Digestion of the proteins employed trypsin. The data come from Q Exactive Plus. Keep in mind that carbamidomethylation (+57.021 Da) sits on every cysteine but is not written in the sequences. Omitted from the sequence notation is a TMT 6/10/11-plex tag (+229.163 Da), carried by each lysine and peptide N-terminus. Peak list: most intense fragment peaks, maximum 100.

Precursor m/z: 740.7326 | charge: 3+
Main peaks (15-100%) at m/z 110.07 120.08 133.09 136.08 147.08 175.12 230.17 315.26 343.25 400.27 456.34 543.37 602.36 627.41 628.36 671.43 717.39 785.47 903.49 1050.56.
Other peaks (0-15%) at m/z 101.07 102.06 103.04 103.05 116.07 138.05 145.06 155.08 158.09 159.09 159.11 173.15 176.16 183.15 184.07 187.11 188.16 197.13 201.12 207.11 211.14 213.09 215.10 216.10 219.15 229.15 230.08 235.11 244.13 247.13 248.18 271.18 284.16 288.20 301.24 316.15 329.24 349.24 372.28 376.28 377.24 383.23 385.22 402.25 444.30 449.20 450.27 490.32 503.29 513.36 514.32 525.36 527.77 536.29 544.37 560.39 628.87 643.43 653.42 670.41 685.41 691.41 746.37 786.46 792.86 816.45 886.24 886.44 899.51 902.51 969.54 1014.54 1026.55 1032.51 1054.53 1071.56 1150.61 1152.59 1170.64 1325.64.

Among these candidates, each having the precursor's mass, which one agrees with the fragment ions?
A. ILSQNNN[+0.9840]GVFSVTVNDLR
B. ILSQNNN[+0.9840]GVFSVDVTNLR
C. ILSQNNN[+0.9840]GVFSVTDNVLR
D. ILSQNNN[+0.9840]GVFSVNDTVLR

ILSQNNN[+0.9840]GVFSVDVTNLR (B).

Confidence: very strong, 98%
Peak assignments: 175.12 (y1) | 288.20 (y2) | 402.25 (y3) | 503.29 (y4) | 602.36 (y5) | 717.39 (y6) | 816.45 (y7) | 903.49 (y8) | 1050.56 (y9) | 343.25 (b1) | 456.34 (b2) | 543.37 (b3) | 671.43 (b4) | 785.47 (b5) | 899.51 (b6) | 1014.54 (b7) | 1071.56 (b8) | 1170.64 (b9) | 158.09 (y1-NH3) | 271.18 (y2-NH3) | 385.22 (y3-NH3) | 525.36 (b3-H2O) | 653.42 (b4-H2O) | 1054.53 (b8-NH3) | 315.26 (a1) | 643.43 (a4) | 159.11 (internal-SV-CO) | 187.11 (internal-SV) | 201.12 (internal-LS) | 207.11 (internal-FS-CO) | 215.10 (internal-VD) | 216.10 (internal-SQ) | 230.08 (internal-NN[+0.9840]) | 235.11 (internal-FS) | 449.20 (internal-FSVD) | 101.07 (Q immonium) | 120.08 (F immonium) | 230.17 (tag ion)